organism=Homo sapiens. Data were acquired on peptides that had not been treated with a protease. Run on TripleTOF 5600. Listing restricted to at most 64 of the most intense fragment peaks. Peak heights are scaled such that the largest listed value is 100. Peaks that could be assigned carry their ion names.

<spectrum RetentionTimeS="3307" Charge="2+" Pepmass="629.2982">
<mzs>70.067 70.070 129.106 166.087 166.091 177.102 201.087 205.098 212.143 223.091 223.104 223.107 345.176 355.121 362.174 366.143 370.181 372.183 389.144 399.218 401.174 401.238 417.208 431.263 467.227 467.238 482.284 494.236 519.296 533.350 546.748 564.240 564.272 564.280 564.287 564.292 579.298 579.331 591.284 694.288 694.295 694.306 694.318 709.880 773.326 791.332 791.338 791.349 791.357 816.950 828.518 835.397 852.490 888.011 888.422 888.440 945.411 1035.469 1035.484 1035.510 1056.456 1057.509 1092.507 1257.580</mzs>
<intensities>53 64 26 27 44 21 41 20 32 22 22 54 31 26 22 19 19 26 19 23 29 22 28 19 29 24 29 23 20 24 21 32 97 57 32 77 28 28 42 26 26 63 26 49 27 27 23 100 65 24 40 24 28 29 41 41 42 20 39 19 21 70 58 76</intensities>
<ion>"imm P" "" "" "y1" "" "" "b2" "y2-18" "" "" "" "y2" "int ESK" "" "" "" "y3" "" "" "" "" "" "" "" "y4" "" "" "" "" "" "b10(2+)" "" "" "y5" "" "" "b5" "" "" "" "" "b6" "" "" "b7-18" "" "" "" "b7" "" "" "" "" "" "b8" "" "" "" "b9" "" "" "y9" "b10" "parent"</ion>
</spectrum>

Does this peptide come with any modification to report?
No, none.

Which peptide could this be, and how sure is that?
#1 AESKYDPPFGF, 0.99

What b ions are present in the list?
b2, b5, b6, b7, b8, b9 and b10.

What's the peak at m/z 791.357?
The peak at m/z 791.357 is b7: the first 7 residues (AESKYDP), charge 1+.